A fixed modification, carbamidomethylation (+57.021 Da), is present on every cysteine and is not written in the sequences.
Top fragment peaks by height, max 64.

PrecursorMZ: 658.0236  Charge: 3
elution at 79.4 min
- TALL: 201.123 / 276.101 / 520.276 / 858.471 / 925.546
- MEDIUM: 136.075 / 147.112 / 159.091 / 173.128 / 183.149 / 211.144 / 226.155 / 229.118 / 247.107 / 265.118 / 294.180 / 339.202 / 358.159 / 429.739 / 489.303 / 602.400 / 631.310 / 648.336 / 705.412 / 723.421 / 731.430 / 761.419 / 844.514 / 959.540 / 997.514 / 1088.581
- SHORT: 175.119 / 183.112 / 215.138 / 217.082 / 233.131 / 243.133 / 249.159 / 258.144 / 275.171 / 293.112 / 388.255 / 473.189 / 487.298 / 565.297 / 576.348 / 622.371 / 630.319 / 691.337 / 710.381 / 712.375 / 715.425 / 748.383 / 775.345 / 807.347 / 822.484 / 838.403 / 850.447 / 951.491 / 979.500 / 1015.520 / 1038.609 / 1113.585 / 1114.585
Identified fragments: 136.075 -> immonium Y, 147.112 -> y1, 159.091 -> immonium W, 265.118 -> a2, 293.112 -> b2, 294.180 -> y2, 339.202 -> internal PLQ, 429.739 -> y7²⁺, 520.276 -> y4, 565.297 -> internal PLQPE, 622.371 -> internal PKPIW, 630.319 -> y5-H2O, 631.310 -> y5-NH3, 648.336 -> y5, 710.381 -> b6-H2O, 723.421 -> internal PKPIWT, 761.419 -> y6, 858.471 -> y7, 997.514 -> b8-H2O, 1015.520 -> b8, 1114.585 -> b9
Match: EYPKPIWTVPLQPEFK (confident)
Molecular formula: C97H142N20O24 | Monoisotopic mass: 1971.0506 Da | Precursor mass error: -0.8 ppm | Matched intensity: 37% | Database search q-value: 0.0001 | Measured neutral mass: 1971.049 Da
Probable second peptide in the scan: DLEDLELTIQK (2+), giving 229.118 -> b2, 275.171 -> y2, 358.159 -> b3, 388.255 -> y3, 473.189 -> b4, 489.303 -> y4, 731.430 -> y6, 844.514 -> y7, 959.540 -> y8, 1088.581 -> y9

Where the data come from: Sample species: Nasonia vitripennis. Cleaved with trypsin. The mass spectrometer used for acquisition was Q Exactive HF.